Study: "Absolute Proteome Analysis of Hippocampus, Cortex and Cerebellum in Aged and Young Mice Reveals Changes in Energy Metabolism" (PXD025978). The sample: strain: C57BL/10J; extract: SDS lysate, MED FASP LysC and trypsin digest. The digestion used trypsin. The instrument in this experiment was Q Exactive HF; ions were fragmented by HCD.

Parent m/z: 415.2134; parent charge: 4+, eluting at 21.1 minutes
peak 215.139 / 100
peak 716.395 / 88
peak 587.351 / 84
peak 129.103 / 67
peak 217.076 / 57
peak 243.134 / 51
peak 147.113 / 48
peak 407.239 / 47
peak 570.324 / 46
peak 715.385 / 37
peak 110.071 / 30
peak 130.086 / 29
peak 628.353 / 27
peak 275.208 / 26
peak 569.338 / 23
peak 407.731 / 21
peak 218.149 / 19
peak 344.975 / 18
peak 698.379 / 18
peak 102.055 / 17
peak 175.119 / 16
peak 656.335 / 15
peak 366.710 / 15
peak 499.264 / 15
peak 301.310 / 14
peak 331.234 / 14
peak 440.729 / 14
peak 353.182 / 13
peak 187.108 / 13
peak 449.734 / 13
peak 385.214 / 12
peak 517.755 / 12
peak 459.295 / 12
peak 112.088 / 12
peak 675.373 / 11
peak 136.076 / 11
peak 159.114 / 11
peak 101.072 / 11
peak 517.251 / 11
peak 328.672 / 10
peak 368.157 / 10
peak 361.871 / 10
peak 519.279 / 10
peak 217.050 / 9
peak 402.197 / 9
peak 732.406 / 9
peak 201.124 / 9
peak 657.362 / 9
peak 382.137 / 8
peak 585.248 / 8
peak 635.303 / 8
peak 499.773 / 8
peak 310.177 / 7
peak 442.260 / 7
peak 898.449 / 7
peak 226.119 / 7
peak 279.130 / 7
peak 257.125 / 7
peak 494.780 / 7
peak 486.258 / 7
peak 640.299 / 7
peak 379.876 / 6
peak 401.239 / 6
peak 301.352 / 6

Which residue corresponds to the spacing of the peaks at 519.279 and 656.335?
A difference of 137.056 is observed; it matches histidine (H), residue mass 137.059.

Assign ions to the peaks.
147.113 is y1+ | 275.208 is y2+ | 519.279 is y4+ | 656.335 is y5+ | 328.672 is y5++ | 385.214 is y6++ | 449.734 is y7++ | 499.264 is y8++ | 486.258 is y12+++ | 129.103 is y1-H2O+ | 130.086 is y1-NH3+ | 187.108 is y3-NH3++ | 440.729 is y7-H2O++ | 102.055 is immonium E | 110.071 is immonium H | 112.088 is immonium R-NH3

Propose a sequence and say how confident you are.
  NSMRATVELHEDKK (99%)